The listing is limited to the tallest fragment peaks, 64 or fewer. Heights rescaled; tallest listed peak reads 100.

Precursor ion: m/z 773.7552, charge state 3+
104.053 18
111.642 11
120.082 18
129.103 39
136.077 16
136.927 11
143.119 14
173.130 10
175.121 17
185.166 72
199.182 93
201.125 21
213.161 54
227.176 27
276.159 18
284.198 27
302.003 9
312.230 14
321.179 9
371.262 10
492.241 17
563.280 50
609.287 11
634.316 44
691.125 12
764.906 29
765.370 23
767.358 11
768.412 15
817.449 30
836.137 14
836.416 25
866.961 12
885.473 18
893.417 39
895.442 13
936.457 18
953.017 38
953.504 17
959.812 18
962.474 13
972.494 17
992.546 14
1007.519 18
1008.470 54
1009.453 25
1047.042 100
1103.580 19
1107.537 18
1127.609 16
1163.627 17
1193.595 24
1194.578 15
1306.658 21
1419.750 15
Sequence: ILGMGDVLTLIEKAQQAFDEK (99%)
Mods: none
Monoisotopic mass: 2318.2192 Da
Explained intensity: 39%
Backbone bonds with an ion: 12 of 20
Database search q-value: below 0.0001
From protein: Signal recognition particle protein (ffh, A0A8S0XCP6)
Protein positions: 292-312
Organism: Acididesulfobacillus acetoxydans
Order taken from the database: G5-D6, L8-T9, E12-K13, A14-Q16, A17-D19, E20-K21
Annotation:
104.053 18 immonium M
111.642 11 ?
120.082 18 immonium F
129.103 39 y1-H2O
136.077 16 ?
136.927 11 ?
143.119 14 ?
173.130 10 ?
175.121 17 ?
185.166 72 ?
199.182 93 a2
201.125 21 ?
213.161 54 ?
227.176 27 b2
276.159 18 y2
284.198 27 b3
302.003 9 ?
312.230 14 ?
321.179 9 ?
371.262 10 ?
492.241 17 ?
563.280 50 ?
609.287 11 y5
634.316 44 ?
691.125 12 ?
764.906 29 ?
765.370 23 ?
767.358 11 ?
768.412 15 ?
817.449 30 y14²⁺
836.137 14 ?
836.416 25 ?
866.961 12 y15²⁺
885.473 18 ?
893.417 39 ?
895.442 13 ?
936.457 18 y8
953.017 38 y17²⁺
953.504 17 ?
959.812 18 ?
962.474 13 ?
972.494 17 ?
992.546 14 ?
1007.519 18 ?
1008.470 54 ?
1009.453 25 ?
1047.042 100 y19²⁺
1103.580 19 y20²⁺
1107.537 18 ?
1127.609 16 ?
1163.627 17 ?
1193.595 24 y10
1194.578 15 ?
1306.658 21 y11
1419.750 15 y12
Probably co-isolated: IVVAYDKTGKPITTHDLEVDGAMAAWMR, 4+, precursor 772.90. Ions: y1 (175.121), b2 (213.161), b3 (312.230), y3 (492.241), y4 (563.280), y5 (634.316), y8 (893.417)

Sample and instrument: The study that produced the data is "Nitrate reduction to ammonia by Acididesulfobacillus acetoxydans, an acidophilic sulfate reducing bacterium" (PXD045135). organism=Acididesulfobacillus acetoxydans. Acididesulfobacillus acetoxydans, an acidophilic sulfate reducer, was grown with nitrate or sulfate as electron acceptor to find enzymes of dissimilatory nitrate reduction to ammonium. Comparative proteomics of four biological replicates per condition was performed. Recorded for this sample: strain: DSM 29876; material: cells; medium: anoxic basal medium with glycerol and yeast extract; time: mid-exponential phase; treatment: nitrate as electron acceptor (20 mM nitrate). The sample was digested using trypsin. Data were collected with HCD fragmentation on Orbitrap Exploris 480.